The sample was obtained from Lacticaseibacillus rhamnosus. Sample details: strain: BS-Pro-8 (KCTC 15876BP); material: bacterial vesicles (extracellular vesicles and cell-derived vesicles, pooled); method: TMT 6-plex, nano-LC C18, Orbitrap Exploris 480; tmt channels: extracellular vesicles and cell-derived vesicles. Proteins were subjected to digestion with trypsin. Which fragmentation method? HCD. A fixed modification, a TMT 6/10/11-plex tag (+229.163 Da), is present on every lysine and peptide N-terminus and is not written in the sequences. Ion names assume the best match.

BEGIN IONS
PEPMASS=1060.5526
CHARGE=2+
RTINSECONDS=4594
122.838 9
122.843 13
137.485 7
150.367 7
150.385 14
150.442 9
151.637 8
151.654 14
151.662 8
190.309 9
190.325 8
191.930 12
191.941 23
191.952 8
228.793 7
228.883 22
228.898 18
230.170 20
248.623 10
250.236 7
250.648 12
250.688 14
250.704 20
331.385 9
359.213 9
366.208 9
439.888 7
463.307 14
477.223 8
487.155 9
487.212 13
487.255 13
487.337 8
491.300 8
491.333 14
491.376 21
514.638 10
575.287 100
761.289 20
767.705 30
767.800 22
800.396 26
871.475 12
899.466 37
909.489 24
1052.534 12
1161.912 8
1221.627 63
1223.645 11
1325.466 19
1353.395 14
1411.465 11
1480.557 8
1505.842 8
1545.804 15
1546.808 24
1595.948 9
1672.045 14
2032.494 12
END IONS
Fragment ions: y2 +SK at 463.307, y6 at 909.489, y9 +PTN at 1221.627, y12 +PQV at 1545.804, b1 +E at 359.213, b3 +TD at 575.287, b5 +PQ at 800.396, b6 +V at 899.466, a6 at 871.475, intact tag at 230.170, y12 isotope at 1546.808
Proposed peptide: ETDPQVPTNPYGESK, strong
Molecular formula: C87[13C]8H148N20[15N]2O32 | Theoretical neutral mass: 2119.0839 Da | Mass error: +3.2 ppm | Intensity explained: 37% | Bonds covered: 6 of 14 | Precursor neutral mass: 2119.091 Da | Order taken from the database: T2-D3, P4-Q5, P7-N9, P10-E13, S14-K15